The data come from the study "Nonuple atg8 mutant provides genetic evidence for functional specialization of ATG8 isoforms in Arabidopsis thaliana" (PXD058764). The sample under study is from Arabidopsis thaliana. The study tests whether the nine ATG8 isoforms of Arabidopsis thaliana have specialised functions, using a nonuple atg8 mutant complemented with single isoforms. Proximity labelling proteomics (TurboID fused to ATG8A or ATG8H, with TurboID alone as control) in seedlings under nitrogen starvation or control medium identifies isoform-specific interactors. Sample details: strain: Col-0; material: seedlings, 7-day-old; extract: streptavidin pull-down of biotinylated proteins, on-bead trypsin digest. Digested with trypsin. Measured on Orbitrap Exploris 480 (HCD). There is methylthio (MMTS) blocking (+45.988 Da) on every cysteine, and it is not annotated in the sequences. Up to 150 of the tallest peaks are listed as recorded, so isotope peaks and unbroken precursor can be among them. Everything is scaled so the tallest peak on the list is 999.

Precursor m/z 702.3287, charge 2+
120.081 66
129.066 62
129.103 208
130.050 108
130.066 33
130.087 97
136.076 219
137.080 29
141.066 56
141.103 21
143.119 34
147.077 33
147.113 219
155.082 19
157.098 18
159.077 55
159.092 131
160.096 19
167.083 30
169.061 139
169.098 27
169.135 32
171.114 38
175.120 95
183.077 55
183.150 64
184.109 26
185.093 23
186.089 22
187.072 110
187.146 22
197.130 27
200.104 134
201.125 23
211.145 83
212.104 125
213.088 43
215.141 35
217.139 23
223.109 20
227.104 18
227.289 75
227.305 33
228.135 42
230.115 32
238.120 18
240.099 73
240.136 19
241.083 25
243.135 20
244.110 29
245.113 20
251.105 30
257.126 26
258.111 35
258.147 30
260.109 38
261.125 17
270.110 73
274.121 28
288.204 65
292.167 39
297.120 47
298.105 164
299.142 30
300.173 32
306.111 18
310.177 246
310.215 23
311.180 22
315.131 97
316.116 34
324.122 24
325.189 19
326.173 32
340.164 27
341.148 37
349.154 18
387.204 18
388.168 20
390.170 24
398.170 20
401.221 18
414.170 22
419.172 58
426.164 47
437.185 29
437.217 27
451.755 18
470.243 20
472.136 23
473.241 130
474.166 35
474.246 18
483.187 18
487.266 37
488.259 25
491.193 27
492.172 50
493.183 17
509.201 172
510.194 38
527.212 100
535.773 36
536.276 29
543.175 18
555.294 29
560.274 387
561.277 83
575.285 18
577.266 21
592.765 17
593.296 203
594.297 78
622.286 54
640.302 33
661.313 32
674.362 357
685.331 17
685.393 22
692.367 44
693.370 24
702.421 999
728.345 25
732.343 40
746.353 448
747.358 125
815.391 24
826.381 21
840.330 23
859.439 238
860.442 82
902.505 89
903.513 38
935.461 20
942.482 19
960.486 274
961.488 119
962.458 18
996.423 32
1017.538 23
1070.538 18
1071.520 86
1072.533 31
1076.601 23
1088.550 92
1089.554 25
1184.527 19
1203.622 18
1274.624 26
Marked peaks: {"147.11": "y1", "310.18": "y2", "473.24": "y3", "560.27": "y4", "746.35": "y5", "859.44": "y6", "960.49": "y7", "1088.55": "y8", "187.07": "b2", "316.12": "b3", "129.10": "y1-H2O", "130.09": "y1-NH3", "292.17": "y2-H2O", "728.35": "y5-H2O", "942.48": "y7-H2O", "1070.54": "y8-H2O", "1071.52": "y8-NH3", "535.77": "y8-H2O++", "169.06": "b2-H2O", "298.11": "b3-H2O", "426.16": "b4-H2O", "527.21": "b5-H2O", "640.30": "b6-H2O", "826.38": "b7-H2O", "159.08": "a2", "187.15": "TL-CO internal", "197.13": "TL-H2O internal", "212.10": "QT-H2O internal", "215.14": "TL internal", "223.11": "SY-CO internal", "230.12": "QT internal", "240.10": "EQ-H2O internal", "251.11": "SY internal", "258.11": "EQ internal", "274.12": "WS internal", "297.12": "GEQ-H2O internal", "300.17": "LW internal", "315.13": "GEQ internal", "387.20": "LWS internal", "401.22": "TLW internal", "414.17": "SYY internal", "419.17": "WSY-H2O internal", "437.19": "WSY internal", "136.08": "Y immonium", "159.09": "W immonium", "137.08": "Y immonium 13C", "160.10": "W immonium 13C", "311.18": "y2 13C", "474.25": "y3 13C", "536.28": "y8-H2O++ 13C", "561.28": "y4 13C", "747.36": "y5 13C", "860.44": "y6 13C", "961.49": "y7 13C", "1089.55": "y8 13C"}
Potential peptides: {"EGEQTLWSYYK": "99%"}
Modifications: none; Molecular formula: C65H90N14O21; Monoisotopic mass: 1402.6405 Da; Explained intensity: 50%; Bond coverage: 9 of 10; Source protein: GEM-like protein 1 (FIP1, Q9SE96); Observed mass: 1402.643 Da; Residues the ladder does not order: E1-G2